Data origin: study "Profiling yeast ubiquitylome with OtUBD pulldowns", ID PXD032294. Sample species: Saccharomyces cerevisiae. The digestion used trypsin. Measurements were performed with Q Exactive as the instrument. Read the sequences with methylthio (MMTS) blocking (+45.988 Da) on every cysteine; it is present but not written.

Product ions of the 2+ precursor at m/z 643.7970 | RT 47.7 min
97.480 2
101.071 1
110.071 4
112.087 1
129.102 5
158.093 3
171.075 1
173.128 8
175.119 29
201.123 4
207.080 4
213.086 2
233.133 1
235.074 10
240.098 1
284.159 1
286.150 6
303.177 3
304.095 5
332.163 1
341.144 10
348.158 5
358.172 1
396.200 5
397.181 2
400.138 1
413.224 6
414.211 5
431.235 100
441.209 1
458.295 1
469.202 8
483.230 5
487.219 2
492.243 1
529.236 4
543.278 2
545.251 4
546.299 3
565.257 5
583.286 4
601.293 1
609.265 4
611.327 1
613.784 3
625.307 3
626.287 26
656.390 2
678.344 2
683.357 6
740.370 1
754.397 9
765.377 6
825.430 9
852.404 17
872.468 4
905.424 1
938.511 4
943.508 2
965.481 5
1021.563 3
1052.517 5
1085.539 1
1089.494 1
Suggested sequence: M[Oxidation]SSISSISSESR (confidence 0.99)
PTMs: oxidation on M1
Error: -2.0 ppm
Intensity explained: 24%
Bonds covered: 7 of 11
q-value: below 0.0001
Protein: Eisosome protein SEG1 (SEG1, Q04279)
Position in protein: 61-72
Organism: Saccharomyces cerevisiae
Residues whose order the peaks leave open: M1-S2, S8-S11
Labelled peaks:
97.480 2 ?
101.071 1 ?
110.071 4 ?
112.087 1 R-NH3 immonium
129.102 5 ?
158.093 3 y1-NH3
171.075 1 b2-CH4SO
173.128 8 ?
175.119 29 y1
201.123 4 ?
207.080 4 a2
213.086 2 ?
233.133 1 ?
235.074 10 b2
240.098 1 ?
284.159 1 ?
286.150 6 ?
303.177 3 ?
304.095 5 b3-H2O
332.163 1 ?
341.144 10 ?
348.158 5 ?
358.172 1 ?
396.200 5 ?
397.181 2 ?
400.138 1 ?
413.224 6 ?
414.211 5 ?
431.235 100 ?
441.209 1 ?
458.295 1 ?
469.202 8 ?
483.230 5 ?
487.219 2 ?
492.243 1 ?
529.236 4 ?
543.278 2 ?
545.251 4 ?
546.299 3 ?
565.257 5 y5
583.286 4 ?
601.293 1 ?
609.265 4 ?
611.327 1 ?
613.784 3 ?
625.307 3 ?
626.287 26 ?
656.390 2 ?
678.344 2 y6
683.357 6 ?
740.370 1 ?
754.397 9 ?
765.377 6 y7
825.430 9 ?
852.404 17 y8
872.468 4 ?
905.424 1 ?
938.511 4 ?
943.508 2 ?
965.481 5 y9
1021.563 3 ?
1052.517 5 y10
1085.539 1 ?
1089.494 1 ?